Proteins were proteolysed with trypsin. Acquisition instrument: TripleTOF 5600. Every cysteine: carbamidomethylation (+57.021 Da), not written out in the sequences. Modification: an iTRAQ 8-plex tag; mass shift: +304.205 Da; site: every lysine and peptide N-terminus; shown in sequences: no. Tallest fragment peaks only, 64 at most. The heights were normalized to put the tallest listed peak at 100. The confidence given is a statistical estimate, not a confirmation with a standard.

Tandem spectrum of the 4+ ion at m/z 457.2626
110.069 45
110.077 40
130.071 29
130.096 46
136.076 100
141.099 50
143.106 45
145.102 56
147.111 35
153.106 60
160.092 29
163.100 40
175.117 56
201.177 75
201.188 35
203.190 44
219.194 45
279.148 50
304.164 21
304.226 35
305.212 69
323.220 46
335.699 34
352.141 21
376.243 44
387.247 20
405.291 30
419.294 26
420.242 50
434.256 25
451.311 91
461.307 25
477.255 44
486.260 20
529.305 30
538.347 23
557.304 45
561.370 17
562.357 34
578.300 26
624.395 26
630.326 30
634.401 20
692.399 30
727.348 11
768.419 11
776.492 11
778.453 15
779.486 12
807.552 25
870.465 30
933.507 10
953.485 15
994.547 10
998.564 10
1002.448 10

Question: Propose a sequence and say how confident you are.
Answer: DHLAETLYQK
Reliability: firm, 99%

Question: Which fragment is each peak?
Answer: 110.07 -> imm(H); 136.08 -> imm(Y); 279.15 -> b2^2; 305.21 -> intact tag; 335.70 -> b3^2; 420.24 -> b1; 451.31 -> y1; 477.26 -> b6-H2O^2; 486.26 -> b6^2; 529.31 -> a2; 557.30 -> b2; 561.37 -> y2-H2O; 562.36 -> y2-NH3; 870.47 -> b5; 953.49 -> b6-H2O

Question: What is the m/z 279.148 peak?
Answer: Identity of m/z 279.148: b2^2 - the first 2 residues (DH), charge 2+.